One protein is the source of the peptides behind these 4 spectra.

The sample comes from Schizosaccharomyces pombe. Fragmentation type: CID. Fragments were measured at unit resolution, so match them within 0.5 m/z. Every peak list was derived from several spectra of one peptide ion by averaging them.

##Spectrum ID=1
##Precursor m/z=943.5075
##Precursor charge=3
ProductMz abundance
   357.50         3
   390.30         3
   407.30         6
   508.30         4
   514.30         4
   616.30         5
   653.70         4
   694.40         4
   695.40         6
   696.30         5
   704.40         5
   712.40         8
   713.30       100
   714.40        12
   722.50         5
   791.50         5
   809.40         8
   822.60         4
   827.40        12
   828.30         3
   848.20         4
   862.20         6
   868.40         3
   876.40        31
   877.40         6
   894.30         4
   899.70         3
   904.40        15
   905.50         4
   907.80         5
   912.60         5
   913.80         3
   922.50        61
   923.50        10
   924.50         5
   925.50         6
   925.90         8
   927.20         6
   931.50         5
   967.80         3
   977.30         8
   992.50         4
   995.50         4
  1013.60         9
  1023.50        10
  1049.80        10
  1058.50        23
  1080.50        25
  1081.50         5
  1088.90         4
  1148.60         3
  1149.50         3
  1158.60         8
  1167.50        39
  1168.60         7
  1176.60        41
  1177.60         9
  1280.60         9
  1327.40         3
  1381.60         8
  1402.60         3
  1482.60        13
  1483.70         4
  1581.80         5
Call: ILPLSESSLPPLVTTISGFYPPENTR
How sure: near certain
Fragment assignments: 390.30 y3 | 616.30 y5 | 695.40 y6-18 | 712.40 a7 | 713.30 y6 | 714.40 y6 M+1 | 791.50 y14^2+ | 809.40 b8-18 | 827.40 b8 | 828.30 b8 M+1 | 876.40 y7 | 877.40 y7 M+1 | 922.50 b9-18 | 923.50 b9-18 M+1 | 992.50 y18-18^2+ | 1023.50 y8 | 1049.80 b20-18^2+ | 1058.50 b20^2+ | 1080.50 y9 | 1081.50 y9 M+1 | 1167.50 y10 | 1168.60 y10 M+1 | 1280.60 y11 | 1381.60 y12 | 1482.60 y13 | 1483.70 y13 M+1 | 1581.80 y14

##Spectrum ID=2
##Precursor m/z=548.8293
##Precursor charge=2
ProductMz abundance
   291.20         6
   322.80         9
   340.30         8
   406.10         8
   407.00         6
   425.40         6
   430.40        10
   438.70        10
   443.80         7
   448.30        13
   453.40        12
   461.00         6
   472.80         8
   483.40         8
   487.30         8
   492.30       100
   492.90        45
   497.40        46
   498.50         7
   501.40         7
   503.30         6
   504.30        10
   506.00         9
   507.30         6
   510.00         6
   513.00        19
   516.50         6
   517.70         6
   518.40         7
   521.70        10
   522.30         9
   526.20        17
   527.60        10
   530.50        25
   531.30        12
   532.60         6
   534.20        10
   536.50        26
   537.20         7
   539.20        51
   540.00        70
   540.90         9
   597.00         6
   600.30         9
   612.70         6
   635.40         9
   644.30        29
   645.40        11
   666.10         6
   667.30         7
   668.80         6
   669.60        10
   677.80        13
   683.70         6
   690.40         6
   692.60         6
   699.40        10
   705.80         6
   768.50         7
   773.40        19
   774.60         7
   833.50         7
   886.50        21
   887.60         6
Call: IPLEFPKPR
How sure: near certain
Fragment assignments: 322.80 y5^2+ | 453.40 b4 | 492.30 y8^2+ | 497.40 y4 | 498.50 y4 M+1 | 540.00 p-18^2+ | 600.30 b5 | 644.30 y5 | 645.40 y5 M+1 | 773.40 y6 | 774.60 y6 M+1 | 886.50 y7 | 887.60 y7 M+1

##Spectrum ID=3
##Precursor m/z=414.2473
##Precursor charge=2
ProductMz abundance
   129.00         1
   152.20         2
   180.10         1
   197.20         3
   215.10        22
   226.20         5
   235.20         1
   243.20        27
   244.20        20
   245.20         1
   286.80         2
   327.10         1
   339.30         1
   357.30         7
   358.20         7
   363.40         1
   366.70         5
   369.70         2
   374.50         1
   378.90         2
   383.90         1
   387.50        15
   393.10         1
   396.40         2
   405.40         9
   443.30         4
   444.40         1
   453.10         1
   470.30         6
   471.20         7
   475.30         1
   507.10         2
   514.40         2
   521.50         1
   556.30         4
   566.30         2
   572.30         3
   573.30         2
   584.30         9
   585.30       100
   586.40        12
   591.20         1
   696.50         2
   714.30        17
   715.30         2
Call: LEDIIPK
How sure: near certain
Fragment assignments: 215.10 a2 | 243.20 b2 | 357.30 y3 | 405.40 p-18^2+ | 443.30 a4 | 470.30 y4 | 471.20 b4 | 556.30 a5 | 584.30 b5 | 585.30 y5 | 586.40 y5 M+1 | 714.30 y6 | 715.30 y6 M+1

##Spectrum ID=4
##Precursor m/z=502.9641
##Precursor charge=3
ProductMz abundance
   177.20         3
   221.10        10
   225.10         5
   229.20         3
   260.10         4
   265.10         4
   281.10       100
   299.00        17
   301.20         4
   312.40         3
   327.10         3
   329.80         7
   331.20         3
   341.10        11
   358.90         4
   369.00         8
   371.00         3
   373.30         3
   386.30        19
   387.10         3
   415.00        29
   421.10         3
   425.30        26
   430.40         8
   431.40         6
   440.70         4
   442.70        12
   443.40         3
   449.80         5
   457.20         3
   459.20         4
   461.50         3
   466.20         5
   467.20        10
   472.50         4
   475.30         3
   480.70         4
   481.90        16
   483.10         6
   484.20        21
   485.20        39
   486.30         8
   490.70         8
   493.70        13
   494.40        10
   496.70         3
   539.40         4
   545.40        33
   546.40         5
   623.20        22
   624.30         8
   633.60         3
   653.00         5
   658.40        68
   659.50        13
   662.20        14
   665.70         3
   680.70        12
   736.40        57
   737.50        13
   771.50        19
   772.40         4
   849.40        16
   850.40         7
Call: LADPPEILIDGLIK
How sure: near certain
Fragment assignments: 260.10 y2 | 373.30 y3 | 386.30 y7^2+ | 425.30 b8^2+ | 430.40 y4 | 442.70 y8^2+ | 481.90 b9^2+ | 494.40 b5 | 545.40 y5 | 546.40 y5 M+1 | 623.20 b6 | 658.40 y6 | 659.50 y6 M+1 | 662.20 y12^2+ | 680.70 b13^2+ | 736.40 b7 | 737.50 b7 M+1 | 771.50 y7 | 772.40 y7 M+1 | 849.40 b8 | 850.40 b8 M+1

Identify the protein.
DNA-directed RNA polymerase I subunit rpa49 (rpa49, O14086).

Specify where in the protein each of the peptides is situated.
ILPLSESSLPPLVTTISGFYPPENTR (26-51), LEDIIPK (221-227), LADPPEILIDGLIK (306-319), IPLEFPKPR (411-419).

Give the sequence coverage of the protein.
The coverage comes to 56 of 425 residues, or 13%.